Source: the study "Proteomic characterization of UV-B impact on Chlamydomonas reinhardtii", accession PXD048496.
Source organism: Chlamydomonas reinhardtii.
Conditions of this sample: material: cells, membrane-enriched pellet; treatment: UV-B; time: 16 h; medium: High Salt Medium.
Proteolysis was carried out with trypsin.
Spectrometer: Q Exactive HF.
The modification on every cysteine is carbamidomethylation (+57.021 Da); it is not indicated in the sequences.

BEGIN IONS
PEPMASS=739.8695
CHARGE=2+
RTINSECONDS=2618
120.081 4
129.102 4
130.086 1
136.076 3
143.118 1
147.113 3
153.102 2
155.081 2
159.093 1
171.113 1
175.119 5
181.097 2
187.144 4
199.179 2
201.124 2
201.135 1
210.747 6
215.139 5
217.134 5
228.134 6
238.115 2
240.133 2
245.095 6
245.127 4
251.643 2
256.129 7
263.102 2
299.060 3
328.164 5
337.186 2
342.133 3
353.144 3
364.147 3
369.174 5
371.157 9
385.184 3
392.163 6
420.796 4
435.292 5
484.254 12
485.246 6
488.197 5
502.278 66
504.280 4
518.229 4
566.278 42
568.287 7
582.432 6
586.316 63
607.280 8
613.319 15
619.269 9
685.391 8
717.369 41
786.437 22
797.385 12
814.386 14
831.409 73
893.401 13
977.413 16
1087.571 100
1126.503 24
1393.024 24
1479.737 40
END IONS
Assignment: FPM(+15.99)PGFTVPAAEAK (90%)
Mods: oxidation on M3 | Formula: C69H103N15O19S | Calculated monoisotopic mass: 1477.7275 Da | Matched intensity: 30% | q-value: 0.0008 | Protein: Serine hydroxymethyltransferase (CHLRE_06g293950v5, A0A2K3DQH9) | Organism: Chlamydomonas reinhardtii | Observed mass: 1477.724 Da
Matched peaks: 120.081 imm. F, 129.102 y1-H2O, 130.086 y1-NH3, 147.113 y1, 201.124 y2-NH3, 217.134 a2, 240.133 internal-PAA, 245.127 b2, 328.164 b3-CH4SO, 369.174 internal-PAAE, 392.163 b3, 586.316 y6, 685.391 y7, 786.437 y8, 1087.571 y11